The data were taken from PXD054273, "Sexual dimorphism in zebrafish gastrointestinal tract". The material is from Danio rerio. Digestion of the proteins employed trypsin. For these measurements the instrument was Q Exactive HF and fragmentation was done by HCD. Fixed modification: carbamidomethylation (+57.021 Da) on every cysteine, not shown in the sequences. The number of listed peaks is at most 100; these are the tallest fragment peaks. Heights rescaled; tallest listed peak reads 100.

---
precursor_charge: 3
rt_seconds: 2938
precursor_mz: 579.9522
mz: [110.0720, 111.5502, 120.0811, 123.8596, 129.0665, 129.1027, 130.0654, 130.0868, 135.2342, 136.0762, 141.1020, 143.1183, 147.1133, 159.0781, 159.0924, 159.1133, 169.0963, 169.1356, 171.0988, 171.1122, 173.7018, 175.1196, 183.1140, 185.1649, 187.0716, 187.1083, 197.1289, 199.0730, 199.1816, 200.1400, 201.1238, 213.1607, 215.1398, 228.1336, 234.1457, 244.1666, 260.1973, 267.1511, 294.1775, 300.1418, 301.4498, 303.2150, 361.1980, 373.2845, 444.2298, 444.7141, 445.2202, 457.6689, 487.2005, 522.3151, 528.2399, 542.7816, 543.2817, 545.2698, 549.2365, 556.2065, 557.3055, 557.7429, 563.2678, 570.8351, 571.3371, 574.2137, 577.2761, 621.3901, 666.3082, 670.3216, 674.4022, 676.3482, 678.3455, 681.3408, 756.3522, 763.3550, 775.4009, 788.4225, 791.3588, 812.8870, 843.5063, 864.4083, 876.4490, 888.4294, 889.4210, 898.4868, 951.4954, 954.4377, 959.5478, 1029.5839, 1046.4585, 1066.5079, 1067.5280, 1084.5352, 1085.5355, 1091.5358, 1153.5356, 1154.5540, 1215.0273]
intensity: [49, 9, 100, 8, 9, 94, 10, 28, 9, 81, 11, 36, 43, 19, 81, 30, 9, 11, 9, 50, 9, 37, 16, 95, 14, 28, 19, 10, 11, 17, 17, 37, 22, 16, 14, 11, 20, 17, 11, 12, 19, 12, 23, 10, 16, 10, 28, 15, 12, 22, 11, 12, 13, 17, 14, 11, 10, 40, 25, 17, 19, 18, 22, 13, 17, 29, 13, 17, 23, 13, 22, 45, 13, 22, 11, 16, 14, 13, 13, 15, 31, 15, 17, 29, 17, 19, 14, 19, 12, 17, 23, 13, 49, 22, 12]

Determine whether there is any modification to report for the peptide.
None to report.

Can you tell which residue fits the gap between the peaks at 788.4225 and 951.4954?
Measured gap 163.0729 versus residue mass 163.0633: a match to tyrosine (Y).

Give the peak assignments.
y1 175.12, y2 303.22, y6 788.42, y7 951.50, y8 1066.51, y9 1153.54, y9++ 577.28, y10++ 670.32, y12++ 763.36, y13++ 812.89, b2 213.16, y3-NH3++ 200.14, a2 185.16, immonium Y 136.08, immonium W 159.09

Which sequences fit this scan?
IVGEWSDYDQEIKR - confident, 99%

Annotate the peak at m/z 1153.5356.
The ion at m/z 1153.5356 is y9, corresponding to the last 9 residues (SDYDQEIKR), charge 1+.